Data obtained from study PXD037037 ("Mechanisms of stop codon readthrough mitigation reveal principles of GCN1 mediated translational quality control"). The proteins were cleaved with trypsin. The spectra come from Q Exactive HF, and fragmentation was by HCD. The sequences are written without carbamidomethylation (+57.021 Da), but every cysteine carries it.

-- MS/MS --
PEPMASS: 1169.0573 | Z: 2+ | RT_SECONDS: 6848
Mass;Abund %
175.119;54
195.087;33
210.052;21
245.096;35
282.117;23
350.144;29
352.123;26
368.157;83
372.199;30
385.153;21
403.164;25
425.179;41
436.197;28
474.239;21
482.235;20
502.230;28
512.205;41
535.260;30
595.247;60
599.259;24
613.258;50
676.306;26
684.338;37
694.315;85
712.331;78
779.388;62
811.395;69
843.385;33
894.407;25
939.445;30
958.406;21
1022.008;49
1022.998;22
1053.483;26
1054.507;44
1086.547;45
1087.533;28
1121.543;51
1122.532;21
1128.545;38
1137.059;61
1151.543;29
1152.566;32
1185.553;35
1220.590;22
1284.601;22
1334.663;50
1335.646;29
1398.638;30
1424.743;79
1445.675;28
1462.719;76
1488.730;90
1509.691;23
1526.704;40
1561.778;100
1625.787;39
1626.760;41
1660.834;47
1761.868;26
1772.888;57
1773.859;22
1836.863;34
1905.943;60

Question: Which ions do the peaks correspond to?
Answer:
  175.12 y1
  436.20 y4
  599.26 y5
  843.39 y7
  958.41 y8
  1185.55 y10
  1284.60 y11
  1398.64 y12
  1526.70 y13
  368.16 b3
  425.18 b4
  512.21 b5
  613.26 b6
  712.33 b7
  811.40 b8
  939.45 b9
  1053.48 b10
  1152.57 b11
  1625.79 b15
  372.20 y4-CH4SO
  535.26 y5-CH4SO
  779.39 y7-CH4SO
  1121.54 y10-CH4SO
  1462.72 y13-CH4SO
  1509.69 y13-NH3
  1561.78 y14-CH4SO
  1905.94 y18-CH4SO
  350.14 b3-H2O
  595.25 b6-H2O
  694.32 b7-H2O
  1137.06 precursor-CH4SO++
  282.12 HGS internal

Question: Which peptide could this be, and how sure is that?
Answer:
- TEHGSTVVQNVNIDMIYGGM[Oxidation]R	99%

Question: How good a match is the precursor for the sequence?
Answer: Against the calculated m/z of 1169.0517, the error is +4.8 ppm.